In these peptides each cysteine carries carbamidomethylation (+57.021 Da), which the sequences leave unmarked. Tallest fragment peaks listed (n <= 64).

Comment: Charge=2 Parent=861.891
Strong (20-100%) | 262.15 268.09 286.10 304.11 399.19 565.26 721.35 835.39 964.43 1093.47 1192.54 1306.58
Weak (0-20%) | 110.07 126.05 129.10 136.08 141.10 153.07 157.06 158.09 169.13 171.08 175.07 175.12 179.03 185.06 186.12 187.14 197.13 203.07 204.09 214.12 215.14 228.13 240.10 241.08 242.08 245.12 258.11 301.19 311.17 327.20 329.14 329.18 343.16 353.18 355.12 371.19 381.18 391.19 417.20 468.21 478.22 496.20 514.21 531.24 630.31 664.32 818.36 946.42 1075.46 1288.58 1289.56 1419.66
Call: DSTINVEENGVSSESR (secure, 99%)
Elemental formula: C67H111N21O32; Calculated monoisotopic mass: 1721.7704 Da; Intensity explained: 81%
Ions assigned:
y1-17	158.09
a2	175.07
y1	175.12
b2-18	185.06
internal NV-28	186.12
internal TI-28	187.14
internal TI-18	197.13
b2	203.07
internal NV	214.12
internal TI	215.14
internal IN	228.13
y2-17	245.12
y2	262.15
b3-18	286.10
b3	304.11
internal TIN-18	311.17
internal INV	327.20
internal TIN	329.18
internal NVE	343.16
y3	391.19
b4-18	399.19
b4	417.20
y4	478.22
b5-17	514.21
b5	531.24
y5	565.26
b6	630.31
y6	664.32
y7	721.35
y8-17	818.36
y8	835.39
y9-18	946.42
y9	964.43
y10-18	1075.46
y10	1093.47
y11	1192.54
y12-18	1288.58
y12-17	1289.56
y12	1306.58
y13	1419.66

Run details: Organism of origin: Rattus norvegicus. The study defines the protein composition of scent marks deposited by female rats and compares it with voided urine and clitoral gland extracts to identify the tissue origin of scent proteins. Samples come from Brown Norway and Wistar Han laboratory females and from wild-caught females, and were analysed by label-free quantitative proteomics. Sample details: method: nanoLC-MS/MS, data-dependent acquisition, label-free. The peptides come from proteins digested with trypsin.